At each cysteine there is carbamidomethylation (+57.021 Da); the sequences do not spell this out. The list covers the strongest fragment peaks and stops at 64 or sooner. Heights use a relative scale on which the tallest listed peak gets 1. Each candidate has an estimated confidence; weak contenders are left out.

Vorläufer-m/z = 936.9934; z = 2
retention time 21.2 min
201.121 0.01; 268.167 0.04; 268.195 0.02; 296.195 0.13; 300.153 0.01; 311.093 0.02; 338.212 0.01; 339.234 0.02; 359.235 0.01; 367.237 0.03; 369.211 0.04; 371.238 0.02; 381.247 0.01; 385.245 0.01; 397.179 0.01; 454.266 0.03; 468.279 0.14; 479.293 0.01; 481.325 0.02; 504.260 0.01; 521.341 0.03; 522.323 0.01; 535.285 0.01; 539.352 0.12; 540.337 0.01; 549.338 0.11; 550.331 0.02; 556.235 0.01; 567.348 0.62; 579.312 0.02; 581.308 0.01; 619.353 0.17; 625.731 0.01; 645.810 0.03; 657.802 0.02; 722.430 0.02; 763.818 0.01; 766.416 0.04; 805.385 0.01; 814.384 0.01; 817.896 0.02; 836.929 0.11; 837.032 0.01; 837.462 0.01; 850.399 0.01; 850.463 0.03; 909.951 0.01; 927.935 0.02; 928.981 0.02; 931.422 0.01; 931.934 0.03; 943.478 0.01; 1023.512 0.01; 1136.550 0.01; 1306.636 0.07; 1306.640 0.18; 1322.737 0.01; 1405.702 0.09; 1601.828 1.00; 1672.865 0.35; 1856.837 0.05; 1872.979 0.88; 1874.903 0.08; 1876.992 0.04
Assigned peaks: 359.24 -> y3, 619.35 -> y5, 766.42 -> y6, 1023.51 -> y8, 1306.64 -> y11, 1405.70 -> y12, 1601.83 -> y14, 1672.87 -> y15, 836.93 -> y15^2, 201.12 -> b2, 369.21 -> b4, 468.28 -> b5, 567.35 -> b6, 850.46 -> b9, 549.34 -> b6-18, 539.35 -> a6, 1872.98 -> prec, 296.20 -> int. PVV, 381.25 -> int. IAPV, 579.31 -> int. PVVPGE
Best match: SIAPVVPGEQEFPYAIR
Est. probability: 99%
Competing matches: nothing close
Modified residues: none
Molecular formula: C87H133N21O25
Protein: Polyribonucleotide nucleotidyltransferase (pnp, B2UNA9)
Observed mass: 1871.972 Da
Order taken from the database: S1-I2, P7-E9, Q10-E11, P13-Y14, A15-R17

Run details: The material is from Akkermansia muciniphila ATCC BAA-835. The sample: strain: ATCC BAA-835; treatment: monoculture; medium: BHI base medium; material: cell pellet; time: 24 h. The digesting enzyme was trypsin. Measured on timsTOF Pro.